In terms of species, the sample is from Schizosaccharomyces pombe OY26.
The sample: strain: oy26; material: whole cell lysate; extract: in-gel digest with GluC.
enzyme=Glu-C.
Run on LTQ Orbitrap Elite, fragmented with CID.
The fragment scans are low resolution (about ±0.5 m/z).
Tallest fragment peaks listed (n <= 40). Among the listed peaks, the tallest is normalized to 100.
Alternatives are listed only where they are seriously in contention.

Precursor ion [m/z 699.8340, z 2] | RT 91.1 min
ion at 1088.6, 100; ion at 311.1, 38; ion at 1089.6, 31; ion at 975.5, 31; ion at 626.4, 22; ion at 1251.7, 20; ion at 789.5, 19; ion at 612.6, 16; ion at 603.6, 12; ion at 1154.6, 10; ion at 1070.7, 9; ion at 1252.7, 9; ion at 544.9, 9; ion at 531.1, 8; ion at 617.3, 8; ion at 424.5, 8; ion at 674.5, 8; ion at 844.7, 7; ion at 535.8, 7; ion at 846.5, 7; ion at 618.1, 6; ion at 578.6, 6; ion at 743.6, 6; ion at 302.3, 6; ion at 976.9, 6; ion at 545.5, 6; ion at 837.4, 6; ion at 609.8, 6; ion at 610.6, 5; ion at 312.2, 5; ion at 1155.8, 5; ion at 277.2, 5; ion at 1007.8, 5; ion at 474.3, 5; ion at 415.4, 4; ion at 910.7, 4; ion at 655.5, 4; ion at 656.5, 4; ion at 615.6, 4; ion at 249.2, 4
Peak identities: 311.1 -> y2 +YE, 424.5 -> y3 +L, 1154.6 -> y9, 474.3 -> b4, 545.5 -> b5 +A, 674.5 -> b6 +E, 789.5 -> b7 +D, 975.5 -> b8 +W, 1088.6 -> b9 +L, 544.9 -> b9++, 1251.7 -> b10 +Y, 626.4 -> b10++, 1070.7 -> b9-H2O, 1089.6 -> b9 13C, 1252.7 -> b10 13C
Candidates:
#1 MLTKAEDWLYE (very strong)
Modified residues: none | Calculated mass: 1397.6537 Da | Matched intensity: 67% | Cleavages seen: 8 of 10 | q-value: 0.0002 | Protein: Heat shock protein homolog pss1 (pss1, O59838) | Organism: Schizosaccharomyces pombe | Measured neutral mass: 1397.653 Da | Residues whose order the peaks leave open: M1-L2, T3-K4